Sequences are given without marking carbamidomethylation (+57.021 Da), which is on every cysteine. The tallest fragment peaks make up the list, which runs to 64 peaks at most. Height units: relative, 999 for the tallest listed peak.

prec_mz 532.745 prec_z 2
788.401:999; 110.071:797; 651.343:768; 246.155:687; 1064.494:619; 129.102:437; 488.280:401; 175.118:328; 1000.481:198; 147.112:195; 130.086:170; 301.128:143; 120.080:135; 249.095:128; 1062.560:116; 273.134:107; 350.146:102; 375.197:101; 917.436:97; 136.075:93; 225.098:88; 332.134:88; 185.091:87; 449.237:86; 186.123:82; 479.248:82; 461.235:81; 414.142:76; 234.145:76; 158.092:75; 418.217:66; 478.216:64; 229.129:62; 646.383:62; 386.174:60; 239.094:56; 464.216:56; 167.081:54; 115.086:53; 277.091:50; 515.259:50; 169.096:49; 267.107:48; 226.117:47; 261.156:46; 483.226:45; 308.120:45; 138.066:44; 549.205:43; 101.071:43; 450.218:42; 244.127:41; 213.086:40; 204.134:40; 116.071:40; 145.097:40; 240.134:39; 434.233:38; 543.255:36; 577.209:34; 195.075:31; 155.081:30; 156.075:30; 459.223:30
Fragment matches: [(110.071, "immonium H"), (136.075, "immonium Y"), (158.092, "y1-NH3"), (175.118, "y1"), (213.086, "b2-CH4SO"), (229.129, "y2-NH3"), (246.155, "y2"), (249.095, "internal EH-H2O"), (267.107, "internal EH"), (273.134, "internal HY-CO"), (301.128, "internal HY"), (350.146, "b3-CH4SO"), (375.197, "y3"), (414.142, "b3"), (450.218, "y7-H2O++"), (459.223, "y7++"), (488.280, "y4"), (543.255, "internal EHYL"), (577.209, "b4"), (651.343, "y5"), (788.401, "y6"), (917.436, "y7")]
Peptide: M(ox)EHYLEAR 99%
Formula: C45H69N13O15S; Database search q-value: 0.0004; Source protein: malate synthase (DASC09_059670, A0AAV5QUM3); Protein positions: 230-237; Measured neutral mass: 1063.475 Da

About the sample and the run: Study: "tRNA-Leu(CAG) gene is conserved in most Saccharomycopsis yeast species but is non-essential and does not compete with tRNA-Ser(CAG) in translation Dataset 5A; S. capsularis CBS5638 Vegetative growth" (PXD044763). The sample is from Saccharomycopsis capsularis. Sample conditions: strain: CBS5638; material: cells; time: 3 days (vegetative growth); medium: YPD agar. The protein sample was treated with trypsin for digestion. Instrument = Q Exactive. Fragments with a clear isotope pattern were recalculated as singly charged ions.